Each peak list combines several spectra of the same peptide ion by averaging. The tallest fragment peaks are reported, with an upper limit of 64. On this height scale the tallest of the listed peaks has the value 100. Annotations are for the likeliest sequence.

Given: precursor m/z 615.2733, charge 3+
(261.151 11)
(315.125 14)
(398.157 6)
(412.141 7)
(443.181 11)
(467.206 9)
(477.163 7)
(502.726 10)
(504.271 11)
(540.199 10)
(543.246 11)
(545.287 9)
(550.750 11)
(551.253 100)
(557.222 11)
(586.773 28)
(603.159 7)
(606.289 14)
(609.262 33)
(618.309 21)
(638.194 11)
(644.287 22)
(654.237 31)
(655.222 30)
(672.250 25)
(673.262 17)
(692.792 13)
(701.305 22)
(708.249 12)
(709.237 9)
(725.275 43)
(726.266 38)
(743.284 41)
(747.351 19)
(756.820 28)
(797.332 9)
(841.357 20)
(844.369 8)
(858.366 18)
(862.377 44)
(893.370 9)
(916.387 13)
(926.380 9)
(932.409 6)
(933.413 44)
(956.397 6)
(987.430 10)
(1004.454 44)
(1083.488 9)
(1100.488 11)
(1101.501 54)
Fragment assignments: {"y2": 261.15, "b3": 315.13, "internal-NDAP": 398.16, "b4": 443.18, "y8++": 467.21, "y9++": 502.73, "y4": 504.27, "b5-NH3": 540.20, "y10++": 551.25, "b5": 557.22, "y11++": 586.77, "p-H2O+++": 609.26, "y5": 618.31, "y12++": 644.29, "b6-H2O": 654.24, "b6-NH3": 655.22, "b6": 672.25, "b6 13C": 673.26, "y13-NH3++": 692.79, "y13++": 701.31, "b7-H2O": 725.28, "b7-NH3": 726.27, "b7": 743.28, "y6": 747.35, "y14-NH3++": 756.82, "y7-H2O": 844.37, "y16++": 858.37, "y7": 862.38, "b9-H2O": 893.37, "y8-NH3": 916.39, "y8": 933.41, "y9-NH3": 987.43, "y9": 1004.45, "y10-H2O": 1083.49, "y10": 1101.50}
What it could be:
* QGEQNDAPAADENKDNK	99%
Mods: none; Matched intensity: 84%; Cleavages seen: 13 of 16; Order taken from the database: G2-E3, K14-D15, N16-K17

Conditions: Derived from Zea mays. The experiment used CID for fragmentation.